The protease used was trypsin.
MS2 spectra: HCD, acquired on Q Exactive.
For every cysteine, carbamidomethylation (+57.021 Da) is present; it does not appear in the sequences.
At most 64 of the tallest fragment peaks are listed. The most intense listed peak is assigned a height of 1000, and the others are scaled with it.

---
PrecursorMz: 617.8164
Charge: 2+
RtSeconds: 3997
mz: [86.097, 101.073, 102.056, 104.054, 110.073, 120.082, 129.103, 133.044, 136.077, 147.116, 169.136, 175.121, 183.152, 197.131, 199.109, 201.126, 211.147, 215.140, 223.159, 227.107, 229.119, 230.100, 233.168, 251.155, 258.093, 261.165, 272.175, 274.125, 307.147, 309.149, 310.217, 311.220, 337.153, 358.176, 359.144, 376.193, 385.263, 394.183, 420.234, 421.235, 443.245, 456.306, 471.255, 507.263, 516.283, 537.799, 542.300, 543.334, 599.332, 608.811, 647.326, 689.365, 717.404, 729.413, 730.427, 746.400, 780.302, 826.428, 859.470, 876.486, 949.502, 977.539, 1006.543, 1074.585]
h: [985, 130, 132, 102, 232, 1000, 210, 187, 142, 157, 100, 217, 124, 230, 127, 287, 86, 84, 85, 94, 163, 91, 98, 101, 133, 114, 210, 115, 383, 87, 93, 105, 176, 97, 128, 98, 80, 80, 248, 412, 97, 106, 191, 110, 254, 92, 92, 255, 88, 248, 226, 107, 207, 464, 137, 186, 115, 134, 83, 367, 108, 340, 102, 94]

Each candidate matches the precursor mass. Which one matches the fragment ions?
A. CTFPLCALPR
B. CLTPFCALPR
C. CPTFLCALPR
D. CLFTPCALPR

C. b and y ions matched: 6 for A, 6 for B, 10 for C and 6 for D.

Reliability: 0.99
Fragment assignments:
86.10: immonium L/I
120.08: immonium F
133.04: a1
175.12: y1
230.10: a2
258.09: b2
272.18: y2
359.14: b3
385.26: y3
456.31: y4
537.80: y9++
608.81: precursor-H2O++
729.41: y6
859.47: y7-NH3
876.49: y7
977.54: y8
1074.59: y9